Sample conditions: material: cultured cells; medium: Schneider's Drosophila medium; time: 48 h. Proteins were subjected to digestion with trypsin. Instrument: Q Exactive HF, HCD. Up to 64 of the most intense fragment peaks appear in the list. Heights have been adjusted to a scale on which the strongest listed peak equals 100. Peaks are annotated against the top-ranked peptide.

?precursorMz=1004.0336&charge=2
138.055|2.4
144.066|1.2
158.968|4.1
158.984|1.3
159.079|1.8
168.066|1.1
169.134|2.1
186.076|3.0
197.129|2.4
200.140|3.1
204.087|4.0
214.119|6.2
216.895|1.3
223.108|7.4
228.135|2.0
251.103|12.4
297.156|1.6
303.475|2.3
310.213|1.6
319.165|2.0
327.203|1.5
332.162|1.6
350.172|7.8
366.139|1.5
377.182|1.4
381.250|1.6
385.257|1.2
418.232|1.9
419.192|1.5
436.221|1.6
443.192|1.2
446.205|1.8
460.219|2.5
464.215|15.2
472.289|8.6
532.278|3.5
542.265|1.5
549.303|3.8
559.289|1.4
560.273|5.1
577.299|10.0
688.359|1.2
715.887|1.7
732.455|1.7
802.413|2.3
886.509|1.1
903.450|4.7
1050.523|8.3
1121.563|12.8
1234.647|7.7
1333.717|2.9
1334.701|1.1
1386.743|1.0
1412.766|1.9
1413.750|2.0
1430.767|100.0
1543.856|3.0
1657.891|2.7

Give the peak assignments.
- y3, 385.257
- y4, 472.289
- y6, 688.359
- y7, 802.413
- y8, 903.450
- y9, 1050.523
- y10, 1121.563
- y11, 1234.647
- y12, 1333.717
- y13, 1430.767
- y13(2+), 715.887
- y14, 1543.856
- y15, 1657.891
- b2, 251.103
- b3, 350.172
- b4, 464.215
- b5, 577.299
- b8, 886.509
- y13-H2O, 1412.766
- y13-NH3, 1413.750
- b3-H2O, 332.162
- b4-H2O, 446.205
- b5-H2O, 559.289
- b5-NH3, 560.273
- a2, 223.108
- a4, 436.221
- a5, 549.303
- int(PV-CO), 169.134
- int(PV), 197.129
- int(NI-CO), 200.140
- int(VN), 214.119
- int(NI), 228.135
- int(IPV), 310.213
- int(VNI), 327.203
- int(YVN), 377.182
- int(PVIA), 381.250

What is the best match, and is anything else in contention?
SYVNIPVIAFTNTDSPLR (confidence 0.99)